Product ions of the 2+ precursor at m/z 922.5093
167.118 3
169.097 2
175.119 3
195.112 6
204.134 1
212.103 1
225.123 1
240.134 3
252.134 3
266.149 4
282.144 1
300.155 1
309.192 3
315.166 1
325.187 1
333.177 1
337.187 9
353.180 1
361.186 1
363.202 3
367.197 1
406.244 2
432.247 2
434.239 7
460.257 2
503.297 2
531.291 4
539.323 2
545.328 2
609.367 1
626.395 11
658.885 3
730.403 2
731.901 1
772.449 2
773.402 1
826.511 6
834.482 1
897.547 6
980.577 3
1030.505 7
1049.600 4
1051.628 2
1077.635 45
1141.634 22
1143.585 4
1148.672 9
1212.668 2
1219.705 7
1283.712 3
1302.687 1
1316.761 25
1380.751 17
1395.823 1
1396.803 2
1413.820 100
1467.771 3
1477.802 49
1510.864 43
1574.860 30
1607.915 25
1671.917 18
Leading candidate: ATPPPPAAPM[+15.9949]ASIPVAAIR (0.99)
Mods: oxidation on M10
Elemental formula: C83H138N22O23S
Explained intensity: 87%
Source protein: Dihydrolipoyllysine-residue succinyltransferase component of 2-oxoglutarate dehydrogenase complex, mitochondrial (g.42201, A0A1B6GT63)
Residues: 208-226
Neutral mass: 1843.004 Da
Order taken from the database: A1-T2, P9-M10, S12-I13, P14-I18
Matched peaks:
- 175.119: y1
- 240.134: internal PAA
- 252.134: b3-H2O
- 266.149: internal PPA
- 337.187: internal PPAA
- 363.202: internal PPPA
- 367.197: b4
- 434.239: internal PPPAA
- 531.291: internal PPPPAA
- 609.367: y6-NH3
- 626.395: y6
- 730.403: y15-H2O²⁺
- 826.511: y8
- 897.547: y9
- 980.577: y10-CH4SO
- 1077.635: y11-CH4SO
- 1141.634: y11
- 1148.672: y12-CH4SO
- 1212.668: y12
- 1219.705: y13-CH4SO
- 1283.712: y13
- 1316.761: y14-CH4SO
- 1380.751: y14
- 1413.820: y15-CH4SO
- 1467.771: b16-H2O
- 1477.802: y15
- 1510.864: y16-CH4SO
- 1574.860: y16
- 1607.915: y17-CH4SO
- 1671.917: y17

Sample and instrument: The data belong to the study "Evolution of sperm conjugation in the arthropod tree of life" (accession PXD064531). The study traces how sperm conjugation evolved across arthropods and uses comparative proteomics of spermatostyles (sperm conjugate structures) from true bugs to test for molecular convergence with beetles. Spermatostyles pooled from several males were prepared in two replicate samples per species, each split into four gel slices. The sample: organism: Cuerna striata; material: spermatostyles (pooled from several males); extract: SDS-PAGE gel slice, in-gel tryptic digest; fraction: gel slice 3. The proteins had been digested by trypsin. Measurements were performed with Orbitrap Fusion Lumos as the instrument.